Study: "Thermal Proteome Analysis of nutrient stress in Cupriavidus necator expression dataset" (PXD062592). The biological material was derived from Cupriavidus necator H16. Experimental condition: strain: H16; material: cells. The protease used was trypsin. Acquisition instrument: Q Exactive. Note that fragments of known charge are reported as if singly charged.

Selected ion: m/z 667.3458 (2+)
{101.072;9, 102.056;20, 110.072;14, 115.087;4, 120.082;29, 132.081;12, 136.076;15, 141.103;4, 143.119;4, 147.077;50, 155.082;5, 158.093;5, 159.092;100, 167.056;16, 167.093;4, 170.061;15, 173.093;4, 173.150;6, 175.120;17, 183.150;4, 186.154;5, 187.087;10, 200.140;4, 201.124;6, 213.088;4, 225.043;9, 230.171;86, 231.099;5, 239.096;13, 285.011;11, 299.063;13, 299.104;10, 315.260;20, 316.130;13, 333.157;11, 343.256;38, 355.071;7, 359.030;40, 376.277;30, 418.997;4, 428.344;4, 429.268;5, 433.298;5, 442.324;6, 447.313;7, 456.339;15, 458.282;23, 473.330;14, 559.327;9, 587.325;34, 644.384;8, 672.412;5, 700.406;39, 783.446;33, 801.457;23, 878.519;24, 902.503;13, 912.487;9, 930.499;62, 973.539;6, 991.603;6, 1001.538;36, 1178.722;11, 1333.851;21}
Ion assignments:
W immonium	159.092
cleaved tag	230.171
b6+	930.499
y1+	147.077
b4+	700.406
b1+	343.256
b7+	1001.538
b3+	587.325
b5-H2O+	783.446
b5+	801.457
b2+	458.282
a1+	315.260
E immonium	102.056
a6+	902.503
y2-NH3+	316.130
y2+	333.157
a3+	559.327
Q immonium	101.072
b6-H2O+	912.487
a7+	973.539
a4+	672.412
internal TE	231.099
internal TE-H2O	213.088
Ranking:
  (+229.16)-LDELTEAWQ (99%)
Mods: a TMT 6/10/11-plex tag on the N-terminus | Chemical formula: C57[13C]4H93N12[15N]O20 | Mass error: +0.5 ppm | Explained intensity: 59% | Cleavages seen: 8 of 8 | Protein: ATP-dependent Clp protease ATP-binding subunit (clpC2, Q0K1F3) | Position in protein: 540-548 | Organism: Cupriavidus necator | Measured neutral mass: 1332.677 Da | Order not fixed by the main ion series: none